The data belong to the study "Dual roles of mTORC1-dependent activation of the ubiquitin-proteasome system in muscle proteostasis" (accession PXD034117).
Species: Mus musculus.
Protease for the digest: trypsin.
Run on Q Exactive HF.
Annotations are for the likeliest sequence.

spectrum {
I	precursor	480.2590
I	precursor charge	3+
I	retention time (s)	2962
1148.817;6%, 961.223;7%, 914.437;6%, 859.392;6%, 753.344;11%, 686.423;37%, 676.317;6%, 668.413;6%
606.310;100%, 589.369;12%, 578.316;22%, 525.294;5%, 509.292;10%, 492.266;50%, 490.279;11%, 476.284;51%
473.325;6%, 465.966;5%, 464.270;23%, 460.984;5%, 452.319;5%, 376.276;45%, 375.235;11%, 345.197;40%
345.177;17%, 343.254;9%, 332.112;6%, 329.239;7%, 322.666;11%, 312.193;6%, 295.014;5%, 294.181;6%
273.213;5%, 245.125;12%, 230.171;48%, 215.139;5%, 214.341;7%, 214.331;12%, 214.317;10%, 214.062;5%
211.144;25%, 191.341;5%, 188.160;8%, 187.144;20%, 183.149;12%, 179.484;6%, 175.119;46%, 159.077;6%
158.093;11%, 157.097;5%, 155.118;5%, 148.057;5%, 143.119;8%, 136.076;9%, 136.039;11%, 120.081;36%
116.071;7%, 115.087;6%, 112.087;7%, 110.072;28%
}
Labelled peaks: 175.12 (y1); 375.24 (y3); 476.28 (y4); 589.37 (y5); 686.42 (y6); 345.20 (b1); 492.27 (b2); 606.31 (b3); 753.34 (b4); 158.09 (y1-NH3); 245.13 (y2-NH3); 668.41 (y6-H2O); 464.27 (a2); 578.32 (a3); 183.15 (int PL-CO); 187.14 (int LT-CO); 211.14 (int PL); 215.14 (int LT); 294.18 (int PLT-H2O); 312.19 (int PLT); 112.09 (imm. R-NH3); 120.08 (imm. F); 230.17 (intact tag)
Leading candidate: (+229.16)-DFNM(+15.99)PLTISR
Confidence: high
Theoretical neutral mass: 1437.7489 Da; Matched intensity: 64%; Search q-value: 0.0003; Source protein: LIM domain-binding protein 3 (Ldb3, Q9JKS4); Location: 22-31; Measured neutral mass: 1437.755 Da; Order not shown by the fragments: I8-S9